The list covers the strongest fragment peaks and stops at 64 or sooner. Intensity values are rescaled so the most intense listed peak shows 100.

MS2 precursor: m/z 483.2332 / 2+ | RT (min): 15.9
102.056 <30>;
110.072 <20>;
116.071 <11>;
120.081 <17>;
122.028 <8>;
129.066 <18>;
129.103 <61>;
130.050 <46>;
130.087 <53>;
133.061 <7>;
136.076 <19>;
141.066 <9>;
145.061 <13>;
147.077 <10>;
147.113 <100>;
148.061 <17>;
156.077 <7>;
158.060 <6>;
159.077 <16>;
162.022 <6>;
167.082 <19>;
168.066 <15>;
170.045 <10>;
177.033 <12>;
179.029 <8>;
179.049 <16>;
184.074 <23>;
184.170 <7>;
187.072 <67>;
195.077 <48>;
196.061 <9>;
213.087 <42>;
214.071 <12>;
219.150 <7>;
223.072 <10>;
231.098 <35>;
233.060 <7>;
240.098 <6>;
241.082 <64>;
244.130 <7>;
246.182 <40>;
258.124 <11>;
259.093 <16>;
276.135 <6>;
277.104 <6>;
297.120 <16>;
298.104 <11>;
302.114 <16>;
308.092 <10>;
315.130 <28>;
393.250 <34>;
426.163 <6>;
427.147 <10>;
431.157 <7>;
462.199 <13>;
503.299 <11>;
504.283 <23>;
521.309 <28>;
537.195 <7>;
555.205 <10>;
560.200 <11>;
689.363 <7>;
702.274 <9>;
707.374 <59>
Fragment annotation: 147.11 y1 +K | 246.18 y2 +V | 393.25 y3 +F | 521.31 y4 +Q | 707.37 y6 +GE | 259.09 b2 +EE | 129.10 y1-H2O | 130.09 y1-NH3 | 503.30 y4-H2O | 504.28 y4-NH3 | 689.36 y6-H2O | 241.08 b2-H2O | 298.10 b3-H2O | 427.15 b4-H2O | 555.21 b5-H2O | 702.27 b6-H2O | 102.06 a1 | 231.10 a2 | 159.08 int. EG-CO | 187.07 int. EG | 276.14 int. QF | 297.12 int. GEQ-H2O | 315.13 int. GEQ | 462.20 int. GEQF | 120.08 immonium F
Assignment: EEGEQFVK 0.99
Modified residues: none | Molecular formula: C42H64N10O16 | Calculated mass: 964.4502 Da | Precursor error: +1.7 ppm | Bonds covered: 5 of 7 | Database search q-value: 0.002 | From protein: Sterol carrier protein 2 (Scp2, P32020) | Protein's organism: Mus musculus | Residues the ladder does not order: G3-E4

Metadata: The sample was sourced from Mus musculus. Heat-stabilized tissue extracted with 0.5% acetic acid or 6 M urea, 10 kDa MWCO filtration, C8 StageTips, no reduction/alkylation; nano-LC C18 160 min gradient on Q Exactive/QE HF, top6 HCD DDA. The sample: material: liver; strain: C57BL/KS; genotype: Lepr db/+; health: lean control; time: age 15 weeks. No protease digestion was performed before the peptides were measured. Spectra were acquired by HCD fragmentation.